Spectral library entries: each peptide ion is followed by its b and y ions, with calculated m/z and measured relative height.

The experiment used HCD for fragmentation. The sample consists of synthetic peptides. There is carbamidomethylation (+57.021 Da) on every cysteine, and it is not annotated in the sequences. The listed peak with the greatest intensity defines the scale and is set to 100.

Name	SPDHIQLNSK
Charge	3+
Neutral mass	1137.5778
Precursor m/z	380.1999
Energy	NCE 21
# mz, RelativeIntensity, Annotation
147.113, 1, y1
185.092, 4, b2
234.145, 3, y2
339.664, 4, b6(2+)
348.188, 6, y3
351.711, 7, y6(2+)
420.240, 10, y7(2+)
437.178, 10, b4
461.272, 17, y4
477.754, 47, y8(2+)
526.280, 100, y9(2+)
550.262, 3, b5
589.330, 12, y5
678.321, 3, b6
702.414, 7, y6
839.473, 1, y7

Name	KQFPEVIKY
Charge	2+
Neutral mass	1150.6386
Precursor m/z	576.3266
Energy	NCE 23
# mz, RelativeIntensity, Annotation
182.081, 11, y1
257.161, 6, b2
310.176, 44, y2
365.200, 2, b6(2+)
374.716, 1, y6(2+)
404.229, 17, b3
423.260, 8, y3
485.790, 8, b8(2+)
512.279, 4, y8(2+)
522.329, 5, y4
630.325, 7, b5
729.393, 25, b6
748.424, 24, y6
842.477, 100, b7
895.492, 33, y7
970.572, 8, b8
1023.551, 27, y8

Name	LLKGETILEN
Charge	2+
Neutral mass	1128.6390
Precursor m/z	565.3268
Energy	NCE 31
# mz, RelativeIntensity, Annotation
133.061, 100, y1
227.175, 11, b2
262.103, 32, y2
355.270, 3, b3
375.187, 19, y3
378.237, 3, b7(2+)
412.292, 3, b4
434.779, 4, b8(2+)
499.300, 2, b9(2+)
541.334, 12, b5
642.382, 48, b6
755.466, 86, b7
868.550, 47, b8
903.478, 20, y8
997.593, 28, b9
1016.562, 4, y9

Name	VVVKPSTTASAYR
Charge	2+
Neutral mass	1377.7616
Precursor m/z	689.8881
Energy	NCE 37
# mz, RelativeIntensity, Annotation
175.119, 8, y1
199.144, 36, b2
298.213, 2, b3
338.182, 1, y2
477.238, 3, y9(2+)
496.251, 2, y4
541.285, 5, y10(2+)
567.289, 3, y5
668.336, 3, y6
769.384, 5, y7
856.416, 11, y8
953.469, 100, y9
1081.564, 9, y10
1180.632, 7, y11

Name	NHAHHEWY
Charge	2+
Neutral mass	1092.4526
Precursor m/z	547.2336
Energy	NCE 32
# mz, RelativeIntensity, Annotation
182.081, 21, y1
252.109, 90, b2
299.136, 37, b5(2+)
323.146, 41, b3
363.657, 97, b6(2+)
368.160, 34, y2
386.164, 12, y5(2+)
456.697, 34, b7(2+)
460.205, 55, b4
490.212, 19, y7(2+)
597.264, 36, b5
634.262, 26, y4
726.307, 100, b6
771.321, 13, y5
842.358, 24, y6
912.386, 7, b7